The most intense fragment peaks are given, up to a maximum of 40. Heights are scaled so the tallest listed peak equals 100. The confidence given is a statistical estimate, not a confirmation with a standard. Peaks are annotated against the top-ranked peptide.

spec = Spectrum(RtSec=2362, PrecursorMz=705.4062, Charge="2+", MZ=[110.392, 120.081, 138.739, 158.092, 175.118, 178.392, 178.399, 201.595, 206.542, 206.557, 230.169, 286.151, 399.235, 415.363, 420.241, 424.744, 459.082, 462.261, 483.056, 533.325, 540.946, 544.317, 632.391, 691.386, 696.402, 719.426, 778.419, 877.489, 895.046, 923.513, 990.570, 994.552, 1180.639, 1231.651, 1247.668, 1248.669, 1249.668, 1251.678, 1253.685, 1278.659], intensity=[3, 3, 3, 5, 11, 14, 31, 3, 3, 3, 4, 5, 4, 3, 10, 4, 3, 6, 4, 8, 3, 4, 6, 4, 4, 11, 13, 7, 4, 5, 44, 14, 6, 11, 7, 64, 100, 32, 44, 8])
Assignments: 990.570 y10, 994.552 b7, 778.419 y8, 175.118 y1, 719.426 b4, 420.241 b1, 533.325 b2, 877.489 y9, 632.391 b3, 286.151 y3-NH3, 923.513 b6, 158.092 y1-NH3, 696.402 p-H2O^2, 399.235 y4-NH3, 691.386 y7, 544.317 y6, 120.081 imm. F
Peptide matches:
  (tmtpro)-DLVSFGAIGAR 99%
Calculated monoisotopic mass: 1408.7999 Da; Precursor mass error: -1.5 ppm; Protein: Phospho-2-dehydro-3-deoxyheptonate aldolase, tyrosine-inhibited (ARO4, P32449); Protein's organism: Saccharomyces cerevisiae; Specificity: one end was not made by the enzyme; Residues whose order the peaks leave open: I8-A10

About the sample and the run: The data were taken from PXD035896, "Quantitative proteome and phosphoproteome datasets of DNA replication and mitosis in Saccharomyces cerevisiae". The sample analysed here came from Saccharomyces cerevisiae. The sample: strain: W303; material: cells; genotype: wild type; medium: YEPD (yeast extract, peptone, glucose); method: TMT isobaric labelling. Digestion protease: trypsin. The fragmentation method was HCD.